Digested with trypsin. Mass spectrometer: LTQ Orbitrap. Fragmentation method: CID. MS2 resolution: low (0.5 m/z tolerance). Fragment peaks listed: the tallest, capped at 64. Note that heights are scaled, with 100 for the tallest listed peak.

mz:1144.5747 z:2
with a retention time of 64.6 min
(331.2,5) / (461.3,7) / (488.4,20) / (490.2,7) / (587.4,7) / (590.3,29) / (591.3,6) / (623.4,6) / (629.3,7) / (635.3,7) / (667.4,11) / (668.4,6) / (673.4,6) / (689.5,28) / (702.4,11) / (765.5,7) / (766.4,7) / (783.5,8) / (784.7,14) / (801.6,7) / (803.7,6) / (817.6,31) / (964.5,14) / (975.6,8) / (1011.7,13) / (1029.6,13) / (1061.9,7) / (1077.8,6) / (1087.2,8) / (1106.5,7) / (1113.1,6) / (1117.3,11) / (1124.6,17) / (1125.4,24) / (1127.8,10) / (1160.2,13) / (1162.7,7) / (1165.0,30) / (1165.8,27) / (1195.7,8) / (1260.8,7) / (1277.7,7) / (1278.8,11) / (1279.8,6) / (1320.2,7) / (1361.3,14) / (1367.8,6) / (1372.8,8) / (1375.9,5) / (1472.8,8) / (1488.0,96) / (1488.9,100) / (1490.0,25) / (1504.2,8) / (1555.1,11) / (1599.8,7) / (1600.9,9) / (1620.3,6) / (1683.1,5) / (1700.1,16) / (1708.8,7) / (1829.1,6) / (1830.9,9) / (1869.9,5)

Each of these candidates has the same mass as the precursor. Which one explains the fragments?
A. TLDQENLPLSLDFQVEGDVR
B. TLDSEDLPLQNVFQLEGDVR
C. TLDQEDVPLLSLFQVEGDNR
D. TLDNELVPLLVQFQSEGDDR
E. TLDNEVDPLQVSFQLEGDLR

Candidate C, TLDQEDVPLLSLFQVEGDNR. How many b and y ions match? 3 for A, 2 for B, 16 for C, 4 for D and 4 for E.

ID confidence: almost certain, 99%
Ions assigned: 1488.9 is y13 13C | 1488.0 is y13 | 817.6 is y7 | 590.3 is y5 | 689.5 is y6 | 1124.6 is b10 | 964.5 is y8 | 1011.7 is b9 | 702.4 is b6 | 1830.9 is y16 | 1372.8 is y12-H2O | 783.5 is b7-H2O | 1260.8 is y11-NH3 | 801.6 is b7 | 1599.8 is b14 | 587.4 is b5 | 461.3 is y4 | 1277.7 is y11 | 591.3 is y5 13C | 1077.8 is y9